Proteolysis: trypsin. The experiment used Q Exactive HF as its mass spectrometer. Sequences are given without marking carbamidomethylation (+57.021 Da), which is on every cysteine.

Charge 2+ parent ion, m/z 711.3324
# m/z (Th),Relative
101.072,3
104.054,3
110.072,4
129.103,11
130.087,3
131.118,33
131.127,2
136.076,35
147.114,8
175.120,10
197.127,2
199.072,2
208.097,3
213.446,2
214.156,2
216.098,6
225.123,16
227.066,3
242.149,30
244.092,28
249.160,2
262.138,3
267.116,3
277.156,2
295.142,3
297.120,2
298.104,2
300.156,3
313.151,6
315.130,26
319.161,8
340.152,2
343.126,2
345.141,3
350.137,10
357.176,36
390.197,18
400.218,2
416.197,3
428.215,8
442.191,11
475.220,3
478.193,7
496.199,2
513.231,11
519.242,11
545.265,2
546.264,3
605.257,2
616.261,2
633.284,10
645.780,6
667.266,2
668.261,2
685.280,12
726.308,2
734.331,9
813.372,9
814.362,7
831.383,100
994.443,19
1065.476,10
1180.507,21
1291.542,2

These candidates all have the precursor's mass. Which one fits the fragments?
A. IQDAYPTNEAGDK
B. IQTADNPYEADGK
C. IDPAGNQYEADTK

(A)
Matching b and y ions: 15 for A, 6 for B and 2 for C.

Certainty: almost certain
Peak labels: 831.383 [y8]; 357.176 [b3]; 136.076 [Y immonium]; 242.149 [b2]; 244.092 [internal QD]; 315.130 [internal QDA]; 1180.507 [y11]; 994.443 [y9]; 390.197 [y4]; 225.123 [b2-NH3]; 129.103 [y1-H2O]; 519.242 [y5]; 513.231 [internal PTNEA]; 442.191 [internal PTNE]; 633.284 [y6]; 350.137 [internal DAY]; 1065.476 [y10]; 734.331 [y7]; 813.372 [y8-H2O]; 428.215 [b4]; 147.114 [y1]; 319.161 [y3]; 478.193 [internal QDAY]; 814.362 [y8-NH3]; 313.151 [internal PTN]; 216.098 [internal TN]; 645.780 [y12-H2O++]; 101.072 [Q immonium]; 130.087 [y1-NH3]; 295.142 [internal PTN-H2O]; 345.141 [internal TNE]; 416.197 [y8++]; 262.138 [y2]; 616.261 [y6-NH3]; 1291.542 [y12-NH3]; 214.156 [a2]; 340.152 [b3-NH3]; 400.218 [a4]